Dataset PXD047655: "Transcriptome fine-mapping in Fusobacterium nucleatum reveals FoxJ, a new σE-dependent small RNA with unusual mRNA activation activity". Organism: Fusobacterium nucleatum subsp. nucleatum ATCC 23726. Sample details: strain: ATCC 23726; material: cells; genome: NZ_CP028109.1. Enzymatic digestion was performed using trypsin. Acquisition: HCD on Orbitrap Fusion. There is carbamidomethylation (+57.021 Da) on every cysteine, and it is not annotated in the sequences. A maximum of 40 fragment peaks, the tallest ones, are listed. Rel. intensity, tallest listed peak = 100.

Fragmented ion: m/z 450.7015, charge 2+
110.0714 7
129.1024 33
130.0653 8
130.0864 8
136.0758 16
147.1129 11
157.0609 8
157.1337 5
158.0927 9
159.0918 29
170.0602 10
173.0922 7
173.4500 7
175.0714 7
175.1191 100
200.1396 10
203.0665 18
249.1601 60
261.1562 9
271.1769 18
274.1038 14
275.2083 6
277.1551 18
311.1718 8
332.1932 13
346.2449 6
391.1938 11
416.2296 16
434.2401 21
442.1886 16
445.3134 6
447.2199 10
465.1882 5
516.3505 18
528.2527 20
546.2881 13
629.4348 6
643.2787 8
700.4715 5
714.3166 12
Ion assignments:
mz,ion
175.1191,y1 +R
391.1938,y3 +SE
528.2527,y4 +H
643.2787,y5 +D
714.3166,y6 +A
158.0927,y1-17
442.1886,prec-17^2
110.0714,immonium H
159.0918,immonium W
Rank 1: WADHSER
Certainty: 99%
PTMs: none
Calculated monoisotopic mass: 899.3886 Da
Mass error: -0.1 ppm
Explained intensity: 35%
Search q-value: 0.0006
Protein: Alkyl hydroperoxide reductase C (ahpC, D5RDF0)
Protein positions: 84-90
Measured neutral mass: 899.388 Da
Cleavage: one end was not made by the enzyme